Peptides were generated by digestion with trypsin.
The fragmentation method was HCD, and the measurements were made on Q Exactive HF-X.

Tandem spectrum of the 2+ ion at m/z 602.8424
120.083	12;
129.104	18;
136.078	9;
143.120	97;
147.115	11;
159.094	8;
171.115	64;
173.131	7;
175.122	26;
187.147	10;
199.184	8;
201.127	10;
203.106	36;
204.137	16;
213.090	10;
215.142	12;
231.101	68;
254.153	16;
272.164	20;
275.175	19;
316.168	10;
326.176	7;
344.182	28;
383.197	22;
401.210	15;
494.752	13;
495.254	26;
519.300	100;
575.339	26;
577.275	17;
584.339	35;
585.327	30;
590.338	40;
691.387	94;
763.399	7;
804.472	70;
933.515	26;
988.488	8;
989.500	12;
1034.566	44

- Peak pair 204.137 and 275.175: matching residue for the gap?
  Difference 71.038, in line with alanine (A) (residue mass 71.037).

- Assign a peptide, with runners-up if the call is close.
  AVTELTAPFAGK - 0.99

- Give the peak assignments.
  imm. F at 120.083 | y1-H2O+ at 129.104 | a2+ at 143.120 | y1+ at 147.115 | b2+ at 171.115 | internal VT-CO at 173.131 | internal LT-CO at 187.147 | internal VT at 201.127 | internal TE-CO at 203.106 | y2+ at 204.137 | internal TE-H2O at 213.090 | internal LT at 215.142 | internal TE at 231.101 | b3-H2O+ at 254.153 | b3+ at 272.164 | y3+ at 275.175 | internal APF at 316.168 | b4-H2O+ at 383.197 | b4+ at 401.210 | y5+ at 519.300 | y6+ at 590.338 | y7+ at 691.387 | y8+ at 804.472 | y9+ at 933.515 | y10+ at 1034.566

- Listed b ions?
  b2, b3 and b4.